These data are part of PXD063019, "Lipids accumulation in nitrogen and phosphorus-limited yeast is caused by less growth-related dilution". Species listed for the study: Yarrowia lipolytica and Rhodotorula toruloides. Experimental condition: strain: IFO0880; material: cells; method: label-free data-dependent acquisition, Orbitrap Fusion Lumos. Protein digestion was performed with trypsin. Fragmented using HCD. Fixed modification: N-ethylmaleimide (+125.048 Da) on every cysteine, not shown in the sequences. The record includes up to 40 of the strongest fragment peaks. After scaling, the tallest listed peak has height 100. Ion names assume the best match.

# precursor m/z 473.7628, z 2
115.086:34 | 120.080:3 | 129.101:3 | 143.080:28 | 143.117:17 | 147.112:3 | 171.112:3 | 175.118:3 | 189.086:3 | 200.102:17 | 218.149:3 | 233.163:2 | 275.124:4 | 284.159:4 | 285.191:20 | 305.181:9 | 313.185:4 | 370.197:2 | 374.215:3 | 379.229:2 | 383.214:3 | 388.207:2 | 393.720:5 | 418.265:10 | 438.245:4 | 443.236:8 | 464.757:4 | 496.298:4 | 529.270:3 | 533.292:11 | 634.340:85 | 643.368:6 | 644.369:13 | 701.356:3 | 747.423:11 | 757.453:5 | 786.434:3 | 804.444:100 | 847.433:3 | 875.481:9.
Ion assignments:
- 147.112: y1 +K
- 218.149: y2 +A
- 305.181: y3 +S
- 418.265: y4 +L
- 533.292: y5 +D
- 634.340: y6 +T
- 747.423: y7 +I
- 374.215: y7 2+
- 804.444: y8 +G
- 875.481: y9 +A
- 438.245: y9 2+
- 143.080: b2 +AA
- 200.102: b3 +G
- 313.185: b4 +I
- 129.101: y1-H2O
- 786.434: y8-H2O
- 393.720: y8-H2O 2+
- 115.086: a2
- 285.191: a4
- 464.757: parent-H2O 2+
- 143.117: int GI-CO
- 171.112: int GI
Sequence: AAGITDLSAK
Reliability: 99%
Next best: none found
Mods: none
Calculated mass: 945.5131 Da
Share of listed intensity explained: 84%
Bond coverage: 9 of 9
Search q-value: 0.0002
Precursor neutral mass: 945.511 Da
Residues whose order the peaks leave open: none